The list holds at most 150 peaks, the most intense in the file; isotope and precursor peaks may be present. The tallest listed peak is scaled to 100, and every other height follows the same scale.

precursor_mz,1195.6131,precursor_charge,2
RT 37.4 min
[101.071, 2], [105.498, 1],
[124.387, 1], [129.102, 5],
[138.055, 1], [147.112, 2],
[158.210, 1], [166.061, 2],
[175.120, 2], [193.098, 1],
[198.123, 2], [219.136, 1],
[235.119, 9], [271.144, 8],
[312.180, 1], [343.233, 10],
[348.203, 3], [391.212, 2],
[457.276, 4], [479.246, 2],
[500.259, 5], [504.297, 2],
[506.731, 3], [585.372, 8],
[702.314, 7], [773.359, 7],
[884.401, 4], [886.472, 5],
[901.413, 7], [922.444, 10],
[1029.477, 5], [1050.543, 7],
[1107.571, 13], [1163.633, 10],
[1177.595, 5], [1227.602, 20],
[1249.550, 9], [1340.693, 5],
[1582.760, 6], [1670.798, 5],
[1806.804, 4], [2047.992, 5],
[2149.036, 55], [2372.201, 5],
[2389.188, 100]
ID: LKPHLMSQDIPEDWDKNPVK (prob. 0.99)
Modified residues: none | Chemical formula: C107H168N28O32S | Calculated monoisotopic mass: 2389.2100 Da | Precursor mass error: +0.7 ppm | Share of listed intensity explained: 42% | Backbone bonds with an ion: 10 of 19 | Order not fixed by the main ion series: L1-K2, P3-L5, S7-D9, P11-D13, W14-D15, P18-V19
Matched peaks: imm(Q) = 101.071 | y1-H2O = 129.102 | y1 = 147.112 | y3 = 343.233 | int PHL = 348.203 | y4 = 457.276 | int PHLM = 479.246 | y5 = 585.372 | y7 = 886.472 | y15++ = 901.413 | b9 = 1050.543 | b10 = 1163.633 | y10 = 1227.602 | y11 = 1340.693 | y14 = 1670.798 | b17 = 2047.992 | y18 = 2149.036

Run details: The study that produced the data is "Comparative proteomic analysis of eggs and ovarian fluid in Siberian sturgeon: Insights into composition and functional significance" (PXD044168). The sample was prepared from Acipenser baerii. Proteolysis: trypsin. Recorded on Orbitrap Exploris 480.